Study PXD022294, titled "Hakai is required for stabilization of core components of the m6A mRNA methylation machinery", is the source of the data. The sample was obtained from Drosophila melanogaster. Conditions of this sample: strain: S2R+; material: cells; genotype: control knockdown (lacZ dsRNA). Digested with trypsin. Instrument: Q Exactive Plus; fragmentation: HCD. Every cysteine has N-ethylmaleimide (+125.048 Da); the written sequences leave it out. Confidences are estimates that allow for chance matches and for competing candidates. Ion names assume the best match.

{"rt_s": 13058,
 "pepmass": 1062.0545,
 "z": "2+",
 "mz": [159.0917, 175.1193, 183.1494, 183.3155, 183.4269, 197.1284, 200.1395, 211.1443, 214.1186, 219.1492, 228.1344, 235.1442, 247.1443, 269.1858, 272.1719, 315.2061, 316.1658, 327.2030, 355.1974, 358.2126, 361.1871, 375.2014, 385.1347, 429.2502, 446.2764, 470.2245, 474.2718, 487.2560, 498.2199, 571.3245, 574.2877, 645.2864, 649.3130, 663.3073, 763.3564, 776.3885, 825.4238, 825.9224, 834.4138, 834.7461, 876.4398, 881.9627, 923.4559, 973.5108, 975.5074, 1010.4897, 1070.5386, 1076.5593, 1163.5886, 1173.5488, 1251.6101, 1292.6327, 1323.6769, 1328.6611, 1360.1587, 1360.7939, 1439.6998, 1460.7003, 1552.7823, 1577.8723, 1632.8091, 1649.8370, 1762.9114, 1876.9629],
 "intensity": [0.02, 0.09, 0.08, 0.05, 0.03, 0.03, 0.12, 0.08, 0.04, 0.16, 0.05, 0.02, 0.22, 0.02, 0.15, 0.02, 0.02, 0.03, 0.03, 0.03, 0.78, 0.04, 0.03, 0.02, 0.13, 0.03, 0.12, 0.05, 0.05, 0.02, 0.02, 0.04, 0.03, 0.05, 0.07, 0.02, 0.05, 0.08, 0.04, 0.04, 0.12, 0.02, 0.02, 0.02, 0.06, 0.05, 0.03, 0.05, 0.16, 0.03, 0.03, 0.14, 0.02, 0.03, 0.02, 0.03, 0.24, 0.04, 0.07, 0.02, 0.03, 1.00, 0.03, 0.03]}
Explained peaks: y(13) 1649.8370; b(3) 361.1871; y(11) 1439.6998; b(2) 247.1443; y(9) 1163.5886; a(2) 219.1492; y(10) 1292.6327; a(4) 446.2764; internal NL-CO 200.1395; y(6) 876.4398; b(4) 474.2718; y(1) 175.1193; internal LP-CO 183.1494; y(13)++ isotope 825.9224; internal LP 211.1443; y(5) 763.3564; y(12) 1552.7823; y(7) 975.5074; y(8) 1076.5593; y(13)++ 825.4238; internal PIFE 487.2560; internal NL 228.1344; internal VN 214.1186; y(14) 1762.9114; y(13)-NH3 1632.8091; internal PIF 358.2126; y(15) 1876.9629; y(4) 649.3130; internal VNL 327.2030; y(14)++ 881.9627; b(5) 571.3245; internal PIFES 574.2877
Sequence: FVNLPIFESTVLNCFVR
ID confidence: 0.99
Mods: only the fixed ones
Theoretical neutral mass: 2122.0921 Da
Error: +1.1 ppm
Matched intensity: 79%
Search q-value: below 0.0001
Measured neutral mass: 2122.094 Da
Residues whose order the peaks leave open: F1-V2, C14-V16